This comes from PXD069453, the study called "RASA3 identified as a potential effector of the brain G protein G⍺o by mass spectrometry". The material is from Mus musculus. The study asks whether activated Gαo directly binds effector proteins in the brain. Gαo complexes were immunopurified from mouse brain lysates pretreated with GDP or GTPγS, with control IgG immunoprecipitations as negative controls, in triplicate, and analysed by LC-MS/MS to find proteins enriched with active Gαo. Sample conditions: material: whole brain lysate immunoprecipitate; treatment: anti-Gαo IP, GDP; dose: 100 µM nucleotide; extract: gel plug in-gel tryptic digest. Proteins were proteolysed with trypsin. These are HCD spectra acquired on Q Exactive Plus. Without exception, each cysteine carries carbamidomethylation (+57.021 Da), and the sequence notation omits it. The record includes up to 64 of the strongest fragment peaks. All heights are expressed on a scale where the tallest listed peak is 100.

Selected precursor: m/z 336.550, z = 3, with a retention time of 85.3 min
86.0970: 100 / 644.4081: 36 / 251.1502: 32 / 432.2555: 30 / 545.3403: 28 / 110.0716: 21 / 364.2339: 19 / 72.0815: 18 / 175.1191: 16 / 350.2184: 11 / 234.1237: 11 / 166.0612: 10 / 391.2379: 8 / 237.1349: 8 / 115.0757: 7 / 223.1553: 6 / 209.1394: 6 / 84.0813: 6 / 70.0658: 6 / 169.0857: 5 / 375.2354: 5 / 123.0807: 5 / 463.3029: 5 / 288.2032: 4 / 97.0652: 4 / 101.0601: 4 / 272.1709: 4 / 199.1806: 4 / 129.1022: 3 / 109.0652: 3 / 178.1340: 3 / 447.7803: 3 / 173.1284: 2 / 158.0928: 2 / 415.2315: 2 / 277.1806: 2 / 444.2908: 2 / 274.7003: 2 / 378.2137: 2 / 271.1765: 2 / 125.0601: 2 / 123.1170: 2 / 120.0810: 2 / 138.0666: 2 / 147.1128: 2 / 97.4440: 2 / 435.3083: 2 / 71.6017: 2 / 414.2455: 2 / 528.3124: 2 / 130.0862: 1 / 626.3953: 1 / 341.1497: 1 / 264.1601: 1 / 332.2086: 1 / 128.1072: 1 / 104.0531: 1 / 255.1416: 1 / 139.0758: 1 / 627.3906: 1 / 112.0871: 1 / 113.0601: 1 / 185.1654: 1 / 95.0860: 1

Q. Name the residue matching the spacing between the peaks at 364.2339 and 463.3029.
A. The interval measures 99.0690 and matches valine (V), residue mass 99.0684.

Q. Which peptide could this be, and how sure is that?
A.
1. ILHVLGSIR - 99%

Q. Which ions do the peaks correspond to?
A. 72.0815 is imm(V), 86.0970 is imm(L/I), 110.0716 is imm(H), 112.0871 is imm(R-17), 158.0928 is y1-17, 175.1191 is y1, 199.1806 is a2, 209.1394 is int. HV-28, 223.1553 is int. LH-28, 237.1349 is int. HV, 251.1502 is int. LH, 271.1765 is y2-17, 288.2032 is y2, 350.2184 is int. LHV, 364.2339 is b3, 375.2354 is y3, 391.2379 is y7^2+, 414.2455 is y4-18, 415.2315 is y4-17, 432.2555 is y4, 435.3083 is a4, 447.7803 is y8^2+, 463.3029 is b4, 528.3124 is y5-17, 545.3403 is y5, 626.3953 is y6-18, 644.4081 is y6

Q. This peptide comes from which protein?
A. Actin-related protein 10 (Actr10, Q9QZB7), residues 255 to 263.

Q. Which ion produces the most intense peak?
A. What appears at m/z 86.0970 is imm(L/I), namely the immonium ion of leucine or isoleucine.